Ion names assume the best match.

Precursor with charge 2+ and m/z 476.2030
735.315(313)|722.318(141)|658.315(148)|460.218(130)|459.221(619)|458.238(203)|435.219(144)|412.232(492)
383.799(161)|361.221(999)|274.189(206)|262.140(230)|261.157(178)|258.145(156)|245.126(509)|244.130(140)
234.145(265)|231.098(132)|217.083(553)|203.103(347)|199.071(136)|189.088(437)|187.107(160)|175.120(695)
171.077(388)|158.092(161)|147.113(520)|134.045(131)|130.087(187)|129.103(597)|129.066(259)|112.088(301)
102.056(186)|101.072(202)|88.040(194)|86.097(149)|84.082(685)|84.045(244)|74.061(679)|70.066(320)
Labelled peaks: y1 +K = 147.113, y2 +D = 262.140, y6 = 735.315, b2 +TD = 217.083, y1-H2O = 129.103, y1-NH3 = 130.087, y2-H2O = 244.130, b2-H2O = 199.071, a1 = 74.061, a2 = 189.088, immonium E-H2O = 84.045, immonium K-NH3 = 84.082, immonium D = 88.040, immonium Q = 101.072, immonium E = 102.056
Sequence: TDSEEQDK (90%)
Error: +9.0 ppm
Intensity explained: 42%
Cleavages seen: 3 of 7
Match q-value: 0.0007
Source protein: DNA polymerase epsilon subunit 3 (POLE3, Q9NRF9)
Protein's organism: Homo sapiens
Residues the ladder does not order: T1-D2, S3-Q6

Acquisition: The origin of the sample is Homo sapiens. Recorded for this sample: time: 7 h; method: label-free. The proteins underwent trypsin digestion. Precursors were fragmented using HCD.